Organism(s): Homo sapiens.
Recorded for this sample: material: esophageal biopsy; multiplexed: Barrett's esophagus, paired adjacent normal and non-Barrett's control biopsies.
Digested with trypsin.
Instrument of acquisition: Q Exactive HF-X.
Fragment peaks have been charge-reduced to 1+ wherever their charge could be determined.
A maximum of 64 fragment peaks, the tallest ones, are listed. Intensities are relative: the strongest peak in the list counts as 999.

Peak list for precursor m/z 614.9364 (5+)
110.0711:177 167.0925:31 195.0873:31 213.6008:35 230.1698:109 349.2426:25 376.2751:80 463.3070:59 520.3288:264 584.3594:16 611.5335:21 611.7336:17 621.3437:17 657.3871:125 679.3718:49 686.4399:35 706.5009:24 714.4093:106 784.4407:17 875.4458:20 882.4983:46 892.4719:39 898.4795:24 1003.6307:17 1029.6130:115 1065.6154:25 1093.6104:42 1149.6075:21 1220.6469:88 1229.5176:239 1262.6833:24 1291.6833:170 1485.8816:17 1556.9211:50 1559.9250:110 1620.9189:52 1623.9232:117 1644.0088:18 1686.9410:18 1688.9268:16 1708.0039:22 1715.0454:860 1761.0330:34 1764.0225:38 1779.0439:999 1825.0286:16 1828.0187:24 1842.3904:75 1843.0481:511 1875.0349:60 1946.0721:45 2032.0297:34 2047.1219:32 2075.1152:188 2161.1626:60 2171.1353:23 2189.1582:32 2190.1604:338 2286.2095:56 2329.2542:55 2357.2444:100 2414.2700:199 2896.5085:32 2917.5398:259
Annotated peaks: 110.0711 [immonium H], 230.1698 [tag ion], 376.2751 [y1+], 463.3070 [y2+], 520.3288 [y3+], 584.3594 [internal PEK(tmt)], 611.5335 [p-NH3^5], 611.7336 [p-NH3^5 M+1], 621.3437 [b3+], 657.3871 [y4+], 714.4093 [y5+], 784.4407 [internal PEK(tmt)AE], 875.4458 [b5-NH3+], 882.4983 [y7+], 892.4719 [b5+], 898.4795 [internal PEK(tmt)AEN], 1149.6075 [b8+], 1220.6469 [b9+], 1291.6833 [b10+], 1875.0349 [b13+], 1946.0721 [b14+], 2047.1219 [a15+], 2075.1152 [b15+], 2161.1626 [y18-H2O+], 2171.1353 [b16-H2O+], 2189.1582 [b16+], 2286.2095 [b17+], 2329.2542 [a18+], 2357.2444 [b18+], 2414.2700 [b19+]
ID: (tmt)-LYDRDVASAAPEK(tmt)AENPAGHGSK(tmt)
Match confidence: very strong, 99%
Not ruled out: none close
Modifications: a TMT 6/10/11-plex tag on the N-terminus, a TMT 6/10/11-plex tag on K13 and a TMT 6/10/11-plex tag on K23; Elemental formula: C125[13C]12H219N34[15N]3O42; Monoisotopic mass: 3069.6452 Da; Precursor mass error: +0.1 ppm; Intensity explained: 34%; Cleavages seen: 15 of 22; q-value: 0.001; Source protein: Polymerase delta-interacting protein 2 (POLDIP2, Q9Y2S7); Location: 102-124; Order taken from the database: L1-D3, R4-D5, V6-S8, P11-K13